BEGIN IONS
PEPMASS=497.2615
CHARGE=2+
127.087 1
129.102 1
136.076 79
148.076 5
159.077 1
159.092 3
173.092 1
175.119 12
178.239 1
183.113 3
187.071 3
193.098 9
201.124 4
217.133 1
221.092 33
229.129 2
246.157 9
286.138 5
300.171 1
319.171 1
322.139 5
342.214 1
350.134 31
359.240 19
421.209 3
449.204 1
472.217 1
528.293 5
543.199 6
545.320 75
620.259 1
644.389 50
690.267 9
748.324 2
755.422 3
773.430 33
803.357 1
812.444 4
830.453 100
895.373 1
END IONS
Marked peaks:
136.076 imm. Y
159.077 internal GE-CO
159.092 imm. W
175.119 y(1)
187.071 internal GE
193.098 a(2)
221.092 b(2)
229.129 y(2)-NH3
246.157 y(2)
286.138 internal GEV
300.171 internal WL
322.139 a(3)
342.214 y(3)-NH3
350.134 b(3)
359.240 y(3)
421.209 a(4)
449.204 b(4)
472.217 internal GEVW
528.293 y(4)-NH3
545.320 y(4)
644.389 y(5)
755.422 y(6)-H2O
773.430 y(6)
812.444 y(7)-H2O
830.453 y(7)
Peptide call: YGEVWLAR
Posterior probability: 99%
Modifications: none
Formula: C47H68N12O12
Precursor error: +0.5 ppm
Matched intensity: 93%

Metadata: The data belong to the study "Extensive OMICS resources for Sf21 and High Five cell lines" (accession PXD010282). The study's record names Spodoptera frugiperda and Trichoplusia ni. Sample details: strain: High Five; material: cells; extract: tryptic peptides, high pH reversed-phase prefractionated; method: MaxQuant Andromeda peak list, HCD FTMS. Proteolysis was carried out with trypsin. The peak lists were processed by MaxQuant, which moves fragments of known charge to their 1+ m/z.